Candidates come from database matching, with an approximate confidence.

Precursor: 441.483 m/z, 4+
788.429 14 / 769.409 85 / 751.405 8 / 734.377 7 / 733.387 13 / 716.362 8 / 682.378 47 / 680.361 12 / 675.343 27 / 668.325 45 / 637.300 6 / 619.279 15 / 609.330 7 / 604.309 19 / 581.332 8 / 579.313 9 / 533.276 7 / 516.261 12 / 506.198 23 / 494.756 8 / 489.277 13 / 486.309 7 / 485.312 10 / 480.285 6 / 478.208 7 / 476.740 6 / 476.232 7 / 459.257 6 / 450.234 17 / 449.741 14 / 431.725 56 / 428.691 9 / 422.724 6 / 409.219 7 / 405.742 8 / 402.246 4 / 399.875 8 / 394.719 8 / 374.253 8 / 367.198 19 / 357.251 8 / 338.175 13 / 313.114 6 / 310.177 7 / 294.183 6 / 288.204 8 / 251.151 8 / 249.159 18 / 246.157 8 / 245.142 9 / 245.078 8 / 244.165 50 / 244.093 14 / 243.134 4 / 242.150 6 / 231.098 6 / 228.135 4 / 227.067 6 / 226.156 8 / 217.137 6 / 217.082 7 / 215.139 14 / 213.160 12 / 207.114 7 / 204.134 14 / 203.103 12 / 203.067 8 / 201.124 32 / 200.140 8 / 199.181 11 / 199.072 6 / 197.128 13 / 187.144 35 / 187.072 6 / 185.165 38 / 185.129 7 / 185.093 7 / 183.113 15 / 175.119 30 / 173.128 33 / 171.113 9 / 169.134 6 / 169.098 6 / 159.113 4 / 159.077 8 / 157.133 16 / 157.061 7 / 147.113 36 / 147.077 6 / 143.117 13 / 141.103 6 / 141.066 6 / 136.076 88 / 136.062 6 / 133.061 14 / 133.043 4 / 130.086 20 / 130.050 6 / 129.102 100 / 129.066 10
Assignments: y1 +R 175.119; y2 +A 246.157; y3 +K 374.253; y4 +D 489.277; y4^2+ 245.142; y5 +D 604.309; y6 +A 675.343; y6^2+ 338.175; y7 +L 788.429; y7^2+ 394.719; y9^2+ +DQ 516.261; y8-H2O^2+ 449.741; y8-NH3^2+ 450.234; imm(Y) 136.076
Best match: IKVNNYDQLADDKAR (firm)
Modifications: none
Monoisotopic mass: 1761.9010 Da
Intensity explained: 19%
Cleavages seen: 8 of 14
Protein match: Median body protein (GL50803_0016343, A8BER9)
Observed mass: 1761.903 Da
Order not shown by the fragments: I1-Y6, D7-Q8

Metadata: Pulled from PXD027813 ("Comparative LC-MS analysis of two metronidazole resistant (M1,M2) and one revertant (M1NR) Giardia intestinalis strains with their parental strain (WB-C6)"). The biological material was derived from Giardia lamblia ATCC 50803. Sample conditions: material: trophozoite cells; medium: TYI-S-33; strain: WB-C6; genotype: parental, metronidazole sensitive. Cleavage enzyme: trypsin. MS2 spectra: HCD, acquired on Q Exactive Plus.